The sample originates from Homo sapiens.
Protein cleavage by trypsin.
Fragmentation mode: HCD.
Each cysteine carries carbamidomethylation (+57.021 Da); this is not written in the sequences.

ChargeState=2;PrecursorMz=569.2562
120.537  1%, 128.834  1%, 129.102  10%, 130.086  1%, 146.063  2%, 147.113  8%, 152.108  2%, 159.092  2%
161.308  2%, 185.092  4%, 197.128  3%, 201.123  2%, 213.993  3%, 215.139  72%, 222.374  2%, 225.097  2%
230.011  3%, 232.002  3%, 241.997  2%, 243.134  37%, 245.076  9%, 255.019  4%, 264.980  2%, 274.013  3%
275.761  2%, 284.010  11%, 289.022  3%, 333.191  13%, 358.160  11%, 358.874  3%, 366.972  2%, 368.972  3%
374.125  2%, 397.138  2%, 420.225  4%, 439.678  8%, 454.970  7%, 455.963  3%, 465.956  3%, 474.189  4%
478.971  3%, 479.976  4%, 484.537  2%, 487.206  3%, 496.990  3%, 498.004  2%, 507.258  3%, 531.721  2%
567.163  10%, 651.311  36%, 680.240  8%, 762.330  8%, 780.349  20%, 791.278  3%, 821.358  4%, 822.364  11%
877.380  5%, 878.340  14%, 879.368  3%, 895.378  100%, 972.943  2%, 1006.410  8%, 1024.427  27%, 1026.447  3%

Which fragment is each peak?
129.10 y1-H2O, 130.09 y1-NH3, 147.11 y1, 159.09 imm(W), 215.14 a2, 243.13 b2, 245.08 int(Q(+0.98)D), 333.19 y2, 358.16 b3, 420.23 y3, 439.68 y8-NH3++, 487.21 b4, 507.26 y4, 651.31 y6, 780.35 y7, 877.38 y8-H2O, 895.38 y8, 1006.41 y9-H2O, 1024.43 y9

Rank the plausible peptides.
LQ(+0.98)DEGSSSWK
ID confidence: 0.99

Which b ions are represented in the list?
b2, b3 and b4.

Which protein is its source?
Acetyl-coenzyme A transporter 1 (SLC33A1, O00400), residues 535 to 544.

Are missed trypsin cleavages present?
It has none.